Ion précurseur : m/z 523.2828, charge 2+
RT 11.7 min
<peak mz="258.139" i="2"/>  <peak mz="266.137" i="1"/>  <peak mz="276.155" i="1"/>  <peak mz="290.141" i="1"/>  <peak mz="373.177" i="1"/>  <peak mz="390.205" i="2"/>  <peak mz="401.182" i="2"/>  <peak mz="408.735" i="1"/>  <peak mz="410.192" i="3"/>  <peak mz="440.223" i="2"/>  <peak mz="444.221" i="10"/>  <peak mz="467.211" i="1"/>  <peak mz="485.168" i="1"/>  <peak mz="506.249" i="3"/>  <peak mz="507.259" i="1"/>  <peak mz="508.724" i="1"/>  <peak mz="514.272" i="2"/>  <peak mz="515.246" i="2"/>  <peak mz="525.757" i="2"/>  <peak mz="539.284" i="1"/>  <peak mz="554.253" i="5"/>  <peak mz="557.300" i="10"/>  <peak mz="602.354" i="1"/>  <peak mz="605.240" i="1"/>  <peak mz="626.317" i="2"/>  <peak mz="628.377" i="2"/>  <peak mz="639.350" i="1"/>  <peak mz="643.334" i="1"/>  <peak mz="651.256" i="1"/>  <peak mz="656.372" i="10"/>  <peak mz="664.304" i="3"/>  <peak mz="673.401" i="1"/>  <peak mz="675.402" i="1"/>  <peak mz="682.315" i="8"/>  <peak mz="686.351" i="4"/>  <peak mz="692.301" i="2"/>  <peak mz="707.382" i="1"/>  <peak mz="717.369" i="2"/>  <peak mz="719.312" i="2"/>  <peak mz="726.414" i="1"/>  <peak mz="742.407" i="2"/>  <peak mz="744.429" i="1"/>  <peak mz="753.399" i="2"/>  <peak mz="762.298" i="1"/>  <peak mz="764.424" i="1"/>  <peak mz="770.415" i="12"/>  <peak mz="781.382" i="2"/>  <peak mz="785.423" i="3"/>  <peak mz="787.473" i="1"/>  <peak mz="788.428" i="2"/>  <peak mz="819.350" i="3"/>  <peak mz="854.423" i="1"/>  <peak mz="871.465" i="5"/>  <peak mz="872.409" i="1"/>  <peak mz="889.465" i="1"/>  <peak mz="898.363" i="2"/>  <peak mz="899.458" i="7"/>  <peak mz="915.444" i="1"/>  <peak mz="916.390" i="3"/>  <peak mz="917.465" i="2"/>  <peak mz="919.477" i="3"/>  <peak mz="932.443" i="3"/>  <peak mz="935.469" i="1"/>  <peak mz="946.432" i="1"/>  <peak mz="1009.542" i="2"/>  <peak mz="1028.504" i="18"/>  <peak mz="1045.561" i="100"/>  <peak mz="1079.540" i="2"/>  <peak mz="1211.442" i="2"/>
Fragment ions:
- y(2) +EK, 276.155
- y(3) +N, 390.205
- y(5) +LV, 602.354
- y(6) +D, 717.369
- y(7) +A, 788.428
- y(8) +T, 889.465
- b(4), 444.221
- b(5) +L, 557.300
- b(6) +V, 656.372
- b(7) +N, 770.415
- b(8) +E, 899.458
- y(3)-NH3, 373.177
- y(8)-H2O, 871.465
- b(5)-H2O, 539.284
- b(6)-NH3, 639.350
- b(7)-NH3, 753.399
- a(6), 628.377
- precursor-H2O 2+, 514.272
- precursor, 1045.561
Assignment: RTADLVNEK
Confidence: confident
Modified residues: none; Elemental formula: C43H76N14O16; Mass error: -5.1 ppm; Neutral mass: 1044.551 Da

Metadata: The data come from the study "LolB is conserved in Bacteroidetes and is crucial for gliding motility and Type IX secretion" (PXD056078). The sample was prepared from Flavobacterium johnsoniae. The proteins had been digested by trypsin. What were the spectra measured on? timsTOF Pro.